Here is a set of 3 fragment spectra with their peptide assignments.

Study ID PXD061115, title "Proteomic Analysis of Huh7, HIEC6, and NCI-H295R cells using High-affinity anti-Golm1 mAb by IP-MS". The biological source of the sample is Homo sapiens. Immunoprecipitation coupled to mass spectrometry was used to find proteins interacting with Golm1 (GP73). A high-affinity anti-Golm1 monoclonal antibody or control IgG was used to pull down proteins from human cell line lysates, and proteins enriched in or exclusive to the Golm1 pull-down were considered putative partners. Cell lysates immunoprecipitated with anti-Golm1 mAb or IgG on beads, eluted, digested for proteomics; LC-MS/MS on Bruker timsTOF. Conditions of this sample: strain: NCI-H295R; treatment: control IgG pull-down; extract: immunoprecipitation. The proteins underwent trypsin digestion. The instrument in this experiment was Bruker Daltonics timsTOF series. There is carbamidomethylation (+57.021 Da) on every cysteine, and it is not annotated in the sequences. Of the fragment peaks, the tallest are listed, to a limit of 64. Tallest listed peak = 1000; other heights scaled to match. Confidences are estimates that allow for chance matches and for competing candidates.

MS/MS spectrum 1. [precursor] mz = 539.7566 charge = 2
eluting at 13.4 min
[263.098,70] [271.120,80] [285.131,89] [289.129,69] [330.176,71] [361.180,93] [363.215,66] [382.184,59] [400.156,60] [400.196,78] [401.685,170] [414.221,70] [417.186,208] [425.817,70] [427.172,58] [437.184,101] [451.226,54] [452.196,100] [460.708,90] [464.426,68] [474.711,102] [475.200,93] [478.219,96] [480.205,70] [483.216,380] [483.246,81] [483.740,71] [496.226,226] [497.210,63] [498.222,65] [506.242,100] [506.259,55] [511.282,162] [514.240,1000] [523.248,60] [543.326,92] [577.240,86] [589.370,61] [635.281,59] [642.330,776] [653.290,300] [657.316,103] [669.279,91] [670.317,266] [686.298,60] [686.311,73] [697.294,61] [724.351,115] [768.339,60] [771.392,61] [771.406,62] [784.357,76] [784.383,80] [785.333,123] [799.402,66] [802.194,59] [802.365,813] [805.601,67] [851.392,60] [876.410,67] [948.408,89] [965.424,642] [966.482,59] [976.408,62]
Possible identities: {"IYCKPHFN": "very high, 99%"}
Organism: Homo sapiens
Peptide ends: one end was not made by the enzyme
Order not fixed by the main ion series: F7-N8
Peaks accounted for:
y4: 514.240
y6: 802.365
y5: 642.330
y7: 965.424
y7^2+: 483.216
y4-18: 496.226
y3: 417.186
y6^2+: 401.685
y6-17: 785.333
b3: 437.184
internal-YCK: 452.196
internal-HF: 285.131
y7-17: 948.408
b6^2+: 400.196
y2-17: 263.098
internal-CK: 289.129
y4-17: 497.210
y3-17: 400.156
internal-PHF: 382.184

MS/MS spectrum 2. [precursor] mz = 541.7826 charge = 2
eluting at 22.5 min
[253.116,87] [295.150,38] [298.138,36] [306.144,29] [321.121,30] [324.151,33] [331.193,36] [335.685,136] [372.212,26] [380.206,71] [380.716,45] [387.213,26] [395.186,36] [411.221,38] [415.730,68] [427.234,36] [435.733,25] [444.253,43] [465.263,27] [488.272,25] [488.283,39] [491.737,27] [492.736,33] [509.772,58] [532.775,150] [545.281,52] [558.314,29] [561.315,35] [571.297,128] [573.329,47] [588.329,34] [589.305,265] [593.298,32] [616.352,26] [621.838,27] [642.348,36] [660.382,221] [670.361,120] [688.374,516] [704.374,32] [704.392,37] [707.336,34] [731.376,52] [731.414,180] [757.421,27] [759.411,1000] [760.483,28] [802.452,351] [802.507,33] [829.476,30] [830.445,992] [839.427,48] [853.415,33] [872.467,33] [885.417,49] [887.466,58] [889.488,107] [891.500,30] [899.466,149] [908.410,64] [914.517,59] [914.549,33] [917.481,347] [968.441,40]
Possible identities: {"SRPFTVAASF": "very high, 99%"}
Organism: Homo sapiens
Peptide ends: one end was not made by the enzyme
Order not fixed by the main ion series: S1-R2, P3-T5
Peaks accounted for:
b7: 759.411
b8: 830.445
b6: 688.374
a8: 802.452
b9: 917.481
b5: 589.305
a6: 660.382
a7: 731.414
precursor-18^2+: 532.775
b9-18: 899.466
b6-18^2+: 335.685
b5-18: 571.297
b6-18: 670.361
a9: 889.488
y2: 253.116
b7^2+: 380.206
b8^2+: 415.730
y8: 839.427
y4: 395.186
y3: 324.151
y3-18: 306.144

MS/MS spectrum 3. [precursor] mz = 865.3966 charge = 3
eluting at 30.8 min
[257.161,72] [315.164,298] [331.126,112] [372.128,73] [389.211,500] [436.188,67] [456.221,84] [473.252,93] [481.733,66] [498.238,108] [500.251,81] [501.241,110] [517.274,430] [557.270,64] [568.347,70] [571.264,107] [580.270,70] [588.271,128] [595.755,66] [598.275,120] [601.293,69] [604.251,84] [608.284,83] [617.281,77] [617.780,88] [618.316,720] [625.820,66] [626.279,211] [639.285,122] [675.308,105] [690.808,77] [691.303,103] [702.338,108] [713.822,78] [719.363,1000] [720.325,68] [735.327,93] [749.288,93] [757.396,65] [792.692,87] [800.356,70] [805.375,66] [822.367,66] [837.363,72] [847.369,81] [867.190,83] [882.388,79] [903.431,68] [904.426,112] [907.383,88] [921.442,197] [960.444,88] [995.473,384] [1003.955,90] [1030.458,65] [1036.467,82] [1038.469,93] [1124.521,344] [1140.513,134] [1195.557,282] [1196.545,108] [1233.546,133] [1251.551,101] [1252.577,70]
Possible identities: {"SLNWSSFVDNTFAEEFTTQNQK as its M+1 isotope": "high, 90%"}
Organism: Homo sapiens
Order not fixed by the main ion series: S1-N3, N10-T11, E15-F16, N20-K22
Peaks accounted for:
y6: 719.363
y5: 618.316
y3: 389.211
y4: 517.274
y8: 995.473
y9: 1124.521
b3: 315.164
y10: 1195.557
b8: 921.442
b11-18: 1233.546
b5: 588.271
y10^2+: 598.275
b8-17: 904.426
b4: 501.241
y8^2+: 498.238
y6-17: 702.338
b6: 675.308
b11: 1251.551
y18-17^2+: 1038.469
b9: 1036.467
y4-17: 500.251
y12-17^2+: 713.822
y2-18: 257.161
y5-17: 601.293
b8-18: 903.431
b7: 822.367